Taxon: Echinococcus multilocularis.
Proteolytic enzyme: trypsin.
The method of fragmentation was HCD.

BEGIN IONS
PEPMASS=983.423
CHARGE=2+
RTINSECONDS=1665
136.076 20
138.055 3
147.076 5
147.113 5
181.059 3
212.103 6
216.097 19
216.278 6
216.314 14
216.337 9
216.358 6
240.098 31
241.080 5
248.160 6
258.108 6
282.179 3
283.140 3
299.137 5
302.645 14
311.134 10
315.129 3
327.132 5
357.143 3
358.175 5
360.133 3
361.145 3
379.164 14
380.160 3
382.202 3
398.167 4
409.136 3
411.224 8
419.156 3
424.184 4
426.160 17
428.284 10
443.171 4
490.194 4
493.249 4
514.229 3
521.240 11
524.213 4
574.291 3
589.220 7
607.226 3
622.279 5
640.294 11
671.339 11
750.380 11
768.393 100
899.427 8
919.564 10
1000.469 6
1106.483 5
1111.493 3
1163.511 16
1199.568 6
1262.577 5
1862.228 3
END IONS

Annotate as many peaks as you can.
136.076 imm. Y, 147.113 y1, 240.098 b2-H2O, 241.080 b2-NH3, 248.160 y2, 258.108 b2, 299.137 internal YY-CO, 311.134 b3-H2O, 315.129 internal QAD, 327.132 internal YY, 358.175 internal PPY, 360.133 internal C[Carbamidomethyl]AQ, 411.224 y3, 424.184 internal PYY, 426.160 b4-H2O, 521.240 internal PPYY, 574.291 y4, 589.220 b5-H2O, 607.226 b5, 671.339 y5, 750.380 y6-H2O, 768.393 y6, 899.427 y7, 1000.469 y8, 1199.568 y10

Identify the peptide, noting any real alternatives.
EQADYC[Carbamidomethyl]AQTMPPYYTK, 99%